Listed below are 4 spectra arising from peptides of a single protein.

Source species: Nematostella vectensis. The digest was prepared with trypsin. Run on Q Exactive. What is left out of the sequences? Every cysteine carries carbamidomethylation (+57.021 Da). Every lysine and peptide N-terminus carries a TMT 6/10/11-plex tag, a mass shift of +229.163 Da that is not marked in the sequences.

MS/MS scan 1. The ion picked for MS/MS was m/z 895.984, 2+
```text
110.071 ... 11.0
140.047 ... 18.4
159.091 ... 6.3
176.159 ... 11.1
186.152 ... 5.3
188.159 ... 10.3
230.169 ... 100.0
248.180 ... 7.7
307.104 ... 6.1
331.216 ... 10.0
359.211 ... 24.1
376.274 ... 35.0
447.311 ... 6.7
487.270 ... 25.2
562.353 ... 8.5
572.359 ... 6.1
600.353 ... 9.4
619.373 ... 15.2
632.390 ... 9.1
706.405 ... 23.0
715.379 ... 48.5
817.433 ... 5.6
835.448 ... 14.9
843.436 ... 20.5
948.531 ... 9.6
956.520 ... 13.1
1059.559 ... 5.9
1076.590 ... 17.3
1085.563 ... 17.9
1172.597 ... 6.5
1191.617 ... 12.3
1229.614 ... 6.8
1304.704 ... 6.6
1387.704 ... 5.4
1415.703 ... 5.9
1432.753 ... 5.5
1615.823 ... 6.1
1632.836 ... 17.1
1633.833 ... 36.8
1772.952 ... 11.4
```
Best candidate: EQLDQLQ(+0.98)SGWK (99%)
What each peak is:
- 159.091: imm W
- 230.169: tag ion
- 331.216: a1
- 359.211: b1
- 376.274: y1
- 487.270: b2
- 562.353: y2
- 572.359: a3
- 600.353: b3
- 619.373: y3
- 706.405: y4
- 715.379: b4
- 817.433: y5-H2O
- 835.448: y5
- 843.436: b5
- 948.531: y6
- 956.520: b6
- 1059.559: y7-NH3
- 1076.590: y7
- 1085.563: b7
- 1172.597: b8
- 1191.617: y8
- 1229.614: b9
- 1304.704: y9
- 1387.704: a10
- 1415.703: b10
- 1432.753: y10

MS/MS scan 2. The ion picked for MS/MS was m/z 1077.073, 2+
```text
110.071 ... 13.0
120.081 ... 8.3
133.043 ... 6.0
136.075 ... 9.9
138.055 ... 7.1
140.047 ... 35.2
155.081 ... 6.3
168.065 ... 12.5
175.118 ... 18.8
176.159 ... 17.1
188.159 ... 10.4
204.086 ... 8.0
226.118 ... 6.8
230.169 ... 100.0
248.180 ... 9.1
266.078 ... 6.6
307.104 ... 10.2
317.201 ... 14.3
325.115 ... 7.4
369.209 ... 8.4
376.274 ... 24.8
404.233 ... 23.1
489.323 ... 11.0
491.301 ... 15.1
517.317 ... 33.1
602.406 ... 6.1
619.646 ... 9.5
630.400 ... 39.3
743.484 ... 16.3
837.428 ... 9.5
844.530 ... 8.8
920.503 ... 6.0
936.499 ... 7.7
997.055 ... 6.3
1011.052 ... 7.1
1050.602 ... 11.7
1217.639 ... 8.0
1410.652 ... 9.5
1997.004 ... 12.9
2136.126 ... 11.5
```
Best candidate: SSLLITEEDVTNMKD (99%)
What each peak is:
- 230.169: tag ion
- 317.201: b1
- 404.233: b2
- 489.323: a3
- 491.301: y2
- 517.317: b3
- 602.406: a4
- 630.400: b4
- 743.484: b5
- 837.428: y5
- 844.530: b6
- 936.499: y6
- 1217.639: b9
- 1410.652: y10

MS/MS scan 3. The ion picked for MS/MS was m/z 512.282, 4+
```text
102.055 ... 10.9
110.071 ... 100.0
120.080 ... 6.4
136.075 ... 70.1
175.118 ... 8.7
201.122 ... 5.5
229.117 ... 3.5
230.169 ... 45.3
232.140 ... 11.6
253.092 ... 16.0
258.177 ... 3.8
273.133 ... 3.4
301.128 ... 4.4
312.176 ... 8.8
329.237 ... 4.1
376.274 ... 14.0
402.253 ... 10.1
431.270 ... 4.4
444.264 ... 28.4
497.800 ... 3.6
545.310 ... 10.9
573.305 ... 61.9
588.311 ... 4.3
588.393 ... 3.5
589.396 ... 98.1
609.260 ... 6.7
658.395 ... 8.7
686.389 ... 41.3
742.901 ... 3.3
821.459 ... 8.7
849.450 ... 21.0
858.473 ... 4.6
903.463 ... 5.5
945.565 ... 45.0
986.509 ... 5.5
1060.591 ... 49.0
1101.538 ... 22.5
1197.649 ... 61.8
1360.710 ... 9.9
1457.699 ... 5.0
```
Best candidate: VN(+0.98)ELYHDLQDGRK (99%)
What each peak is:
- 102.055: imm E
- 110.071: imm H
- 136.075: imm Y
- 201.122: DL-CO internal
- 229.117: DL internal
- 230.169: tag ion
- 253.092: HD internal
- 258.177: y2-NH3^2
- 273.133: YH-CO internal
- 301.128: YH internal
- 329.237: b1
- 376.274: y1
- 444.264: b2
- 545.310: a3
- 573.305: b3
- 589.396: y3
- 658.395: a4
- 686.389: b4
- 821.459: a5
- 849.450: b5
- 945.565: y6
- 986.509: b6
- 1060.591: y7
- 1101.538: b7
- 1197.649: y8
- 1360.710: y9
- 1457.699: b10

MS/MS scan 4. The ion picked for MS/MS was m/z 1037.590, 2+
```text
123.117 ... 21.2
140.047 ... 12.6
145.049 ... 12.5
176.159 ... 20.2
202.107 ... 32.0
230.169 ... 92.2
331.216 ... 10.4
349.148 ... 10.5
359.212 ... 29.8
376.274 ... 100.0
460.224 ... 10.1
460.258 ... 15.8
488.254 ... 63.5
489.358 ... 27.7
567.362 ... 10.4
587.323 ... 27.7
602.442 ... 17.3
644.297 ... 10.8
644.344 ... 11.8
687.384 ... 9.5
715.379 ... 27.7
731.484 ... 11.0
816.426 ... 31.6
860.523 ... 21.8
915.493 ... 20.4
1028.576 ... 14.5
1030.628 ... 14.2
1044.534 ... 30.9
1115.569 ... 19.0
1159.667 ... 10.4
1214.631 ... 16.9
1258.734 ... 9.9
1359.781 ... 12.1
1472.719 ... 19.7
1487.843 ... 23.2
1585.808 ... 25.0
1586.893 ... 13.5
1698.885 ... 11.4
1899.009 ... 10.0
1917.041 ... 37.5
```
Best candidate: EEVGATVEAVQ(+0.98)ELIK (99%)
What each peak is:
- 230.169: tag ion
- 331.216: a1
- 359.212: b1
- 376.274: y1
- 460.258: a2
- 488.254: b2
- 489.358: y2
- 587.323: b3
- 602.442: y3
- 644.344: b4
- 687.384: a5
- 715.379: b5
- 731.484: y4
- 816.426: b6
- 860.523: y5
- 915.493: b7
- 1028.576: p-H2O^2
- 1030.628: y7
- 1044.534: b8
- 1115.569: b9
- 1159.667: y8
- 1214.631: b10
- 1258.734: y9
- 1359.781: y10
- 1472.719: b12
- 1487.843: y12
- 1585.808: b13
- 1586.893: y13
- 1698.885: b14

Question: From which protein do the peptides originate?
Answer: Spectrin beta chain (NEMVEDRAFT_v1g165235, A7S1C0).